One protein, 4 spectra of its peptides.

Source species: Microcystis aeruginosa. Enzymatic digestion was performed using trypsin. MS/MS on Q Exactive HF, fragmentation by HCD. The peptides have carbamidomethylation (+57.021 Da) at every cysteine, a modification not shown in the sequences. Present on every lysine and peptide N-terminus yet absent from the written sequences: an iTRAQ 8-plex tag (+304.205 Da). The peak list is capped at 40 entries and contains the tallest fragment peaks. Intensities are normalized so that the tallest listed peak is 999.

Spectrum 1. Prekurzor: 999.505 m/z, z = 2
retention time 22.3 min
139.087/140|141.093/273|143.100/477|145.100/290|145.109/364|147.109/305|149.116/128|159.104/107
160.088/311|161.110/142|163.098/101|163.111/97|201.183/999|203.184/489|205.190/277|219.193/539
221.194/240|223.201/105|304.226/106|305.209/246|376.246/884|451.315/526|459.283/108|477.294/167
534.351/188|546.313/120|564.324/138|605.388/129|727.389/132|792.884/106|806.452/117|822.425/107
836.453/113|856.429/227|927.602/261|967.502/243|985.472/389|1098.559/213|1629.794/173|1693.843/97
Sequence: ATSYEEICAAM[+15.9949]K
Confidence: 99%
Peak assignments: 451.315 = y1, 376.246 = b1, 477.294 = b2, 564.324 = b3, 727.389 = b4, 856.429 = b5, 985.472 = b6, 1098.559 = b7, 534.351 = y2-64, 605.388 = y3-64, 836.453 = y5-64, 459.283 = b2-18, 546.313 = b3-18, 967.502 = precursor-64(2+), 305.209 = intact tag

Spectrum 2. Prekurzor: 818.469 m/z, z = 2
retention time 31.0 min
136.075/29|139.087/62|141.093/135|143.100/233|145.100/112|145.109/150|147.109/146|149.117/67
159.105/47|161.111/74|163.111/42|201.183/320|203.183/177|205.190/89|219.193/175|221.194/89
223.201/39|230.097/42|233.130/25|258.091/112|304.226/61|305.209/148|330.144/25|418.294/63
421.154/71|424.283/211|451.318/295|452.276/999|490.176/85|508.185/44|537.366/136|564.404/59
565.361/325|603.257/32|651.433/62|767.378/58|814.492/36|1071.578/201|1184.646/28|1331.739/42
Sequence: FIPCYSIK
Confidence: 99%
Peak assignments: 451.318 = y1, 564.404 = y2, 651.433 = y3, 814.492 = y4, 1071.578 = y6, 1184.646 = y7, 452.276 = b1, 565.361 = b2, 424.283 = a1, 537.366 = a2, 230.097 = PC-28 internal, 258.091 = PC internal, 421.154 = PCY internal, 508.185 = PCYS internal, 136.075 = Y immonium, 305.209 = intact tag

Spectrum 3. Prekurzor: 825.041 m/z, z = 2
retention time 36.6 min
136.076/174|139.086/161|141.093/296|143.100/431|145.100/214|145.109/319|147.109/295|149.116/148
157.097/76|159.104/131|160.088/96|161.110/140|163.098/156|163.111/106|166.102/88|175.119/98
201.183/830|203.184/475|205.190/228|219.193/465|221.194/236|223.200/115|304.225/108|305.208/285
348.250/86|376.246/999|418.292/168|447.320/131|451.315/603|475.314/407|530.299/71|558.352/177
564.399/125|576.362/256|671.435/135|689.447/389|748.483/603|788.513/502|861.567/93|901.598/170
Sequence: AVTLVIPSLK
Confidence: 99%
Peak assignments: 451.315 = y1, 564.399 = y2, 748.483 = y4, 861.567 = y5, 376.246 = b1, 475.314 = b2, 576.362 = b3, 689.447 = b4, 788.513 = b5, 901.598 = b6, 558.352 = b3-18, 671.435 = b4-18, 348.250 = a1, 447.320 = a2, 305.208 = intact tag

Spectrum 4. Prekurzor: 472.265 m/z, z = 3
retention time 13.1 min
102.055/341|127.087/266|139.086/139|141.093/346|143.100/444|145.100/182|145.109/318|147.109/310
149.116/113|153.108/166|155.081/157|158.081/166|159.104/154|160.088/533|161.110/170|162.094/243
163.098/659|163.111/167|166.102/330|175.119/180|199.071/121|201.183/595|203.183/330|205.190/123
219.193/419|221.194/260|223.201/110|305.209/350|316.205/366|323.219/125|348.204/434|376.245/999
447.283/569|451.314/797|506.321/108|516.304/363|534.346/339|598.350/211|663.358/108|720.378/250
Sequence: AASEGPM[+15.9949]K
Confidence: 99%
Peak assignments: 451.314 = y1, 598.350 = y2, 348.204 = y3(2+), 376.245 = b1, 447.283 = b2, 663.358 = b4, 720.378 = b5, 316.205 = y3-64(2+), 516.304 = b3-18, 506.321 = a3, 102.055 = E immonium, 305.209 = intact tag

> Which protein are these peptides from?
Glyceraldehyde-3-phosphate dehydrogenase (MAE_34890, B0JMM6).

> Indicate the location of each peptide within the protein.
FIPCYSIK (72-79), AVTLVIPSLK (219-228), ATSYEEICAAMK (255-266), AASEGPMK (267-274).

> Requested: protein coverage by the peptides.
11% (38 of 344 residues).